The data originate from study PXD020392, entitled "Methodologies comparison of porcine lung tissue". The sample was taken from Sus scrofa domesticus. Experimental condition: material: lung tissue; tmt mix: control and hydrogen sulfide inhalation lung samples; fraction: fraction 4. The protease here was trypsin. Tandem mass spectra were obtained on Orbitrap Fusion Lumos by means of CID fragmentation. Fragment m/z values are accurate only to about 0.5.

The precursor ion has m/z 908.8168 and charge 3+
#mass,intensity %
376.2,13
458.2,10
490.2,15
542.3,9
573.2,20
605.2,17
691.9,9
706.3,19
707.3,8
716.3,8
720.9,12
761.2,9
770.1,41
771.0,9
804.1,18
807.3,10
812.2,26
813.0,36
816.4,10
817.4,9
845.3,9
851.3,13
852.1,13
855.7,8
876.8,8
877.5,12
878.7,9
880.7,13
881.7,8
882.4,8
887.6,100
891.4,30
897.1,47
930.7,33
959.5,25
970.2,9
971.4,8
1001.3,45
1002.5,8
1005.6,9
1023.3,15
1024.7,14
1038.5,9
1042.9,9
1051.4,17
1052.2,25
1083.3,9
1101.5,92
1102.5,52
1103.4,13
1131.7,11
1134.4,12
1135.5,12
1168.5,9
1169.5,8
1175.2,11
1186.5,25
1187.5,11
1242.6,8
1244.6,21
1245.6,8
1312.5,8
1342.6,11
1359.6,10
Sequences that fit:
  (tmt)-SLGLGEDSIPIAGVYDTTTDNK(tmt) | secure, 99%
Molecular formula: C113[13C]8H196N26[15N]2O42
Share of listed intensity explained: 38%
Bond coverage: 10 of 21
Measured neutral mass: 2723.429 Da
Termini: one end was not made by the enzyme
Residues the ladder does not order: S1-E6, D7-I9, P10-A12, G13-V14, D16-T17
Fragment annotation: y1 at 376.2, y2 at 490.2, y3 at 605.2, b12²⁺ at 691.9, y4 at 706.3, b14²⁺ at 770.1, y5 at 807.3, y13²⁺ at 812.2, y6-NH3 at 891.4, b17²⁺ at 959.5, y16²⁺ at 970.2, y7 at 1023.3, b9 at 1101.5, b9 iso1 at 1102.5, y8-H2O at 1168.5, b21²⁺ at 1175.2, y8 at 1186.5, y8 iso1 at 1187.5, y10 at 1342.6